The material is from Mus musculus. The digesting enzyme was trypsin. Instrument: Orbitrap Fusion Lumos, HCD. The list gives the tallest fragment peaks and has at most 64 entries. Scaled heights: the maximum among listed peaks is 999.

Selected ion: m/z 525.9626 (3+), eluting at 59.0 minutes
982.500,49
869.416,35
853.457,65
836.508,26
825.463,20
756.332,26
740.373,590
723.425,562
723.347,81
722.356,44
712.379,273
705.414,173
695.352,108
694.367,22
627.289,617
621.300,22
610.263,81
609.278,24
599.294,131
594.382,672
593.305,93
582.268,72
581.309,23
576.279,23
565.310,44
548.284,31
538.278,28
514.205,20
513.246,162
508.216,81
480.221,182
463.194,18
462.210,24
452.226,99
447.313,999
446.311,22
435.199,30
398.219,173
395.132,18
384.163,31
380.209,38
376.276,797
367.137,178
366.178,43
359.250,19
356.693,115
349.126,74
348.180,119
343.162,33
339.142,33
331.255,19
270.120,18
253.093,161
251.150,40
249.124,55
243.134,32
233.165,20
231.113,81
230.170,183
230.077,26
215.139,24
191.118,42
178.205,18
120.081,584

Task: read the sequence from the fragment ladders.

Charge 3+ and m/z 525.9626 put the neutral mass of the precursor at 1574.866 Da.

In the y series, reading runs from the C-terminus and begins at water plus a proton (19.018):
y1 376.276: +357.258 = K(+229.16)
y2 447.313: +71.037 = A
y3 594.382: +147.069 = F
y4 723.425: +129.043 = E
y5 836.508: +113.083 = L/I
Last y ion to MH+: 739.37 = unidentified residues

Stepping through the b ions from the N-terminus, beginning from a proton (1.007):
b? 398.219: +397.212 = unidentified residues
b? 513.246: +115.027 = D
b? 627.289: +114.043 = N
b? 740.373: +113.084 = L/I
b? 853.457: +113.084 = L/I
b? 982.500: +129.043 = E
Spacing between the final b ion and MH+ minus water: 575.36 = unidentified residues

Partial sequence: [397.212 Da]DNLLEFAK[TMT6plex]. L stands for leucine or isoleucine, which have the same mass.

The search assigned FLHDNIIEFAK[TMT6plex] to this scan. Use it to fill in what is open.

Gap 397.212 -> FLH (397.211)
The peptide's calculated mass is 1574.866 Da.

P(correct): 0.99
Fragment assignments: 120.081 -> immonium F, 215.139 -> int IE-CO, 230.077 -> int DN, 230.170 -> intact tag, 233.165 -> a2, 243.134 -> int IE, 251.150 -> int LH, 253.093 -> int HD, 343.162 -> int DNI, 359.250 -> y1-NH3, 366.178 -> int LHD, 367.137 -> int HDN, 376.276 -> y1, 380.209 -> b3-H2O, 398.219 -> b3, 447.313 -> y2, 480.221 -> int LHDN, 513.246 -> b4, 594.382 -> y3, 599.294 -> a5, 609.278 -> b5-H2O, 610.263 -> b5-NH3, 627.289 -> b5, 705.414 -> y4-H2O, 712.379 -> a6, 722.356 -> b6-H2O, 723.347 -> b6-NH3, 723.425 -> y4, 740.373 -> b6, 825.463 -> a7, 836.508 -> y5, 853.457 -> b7, 982.500 -> b8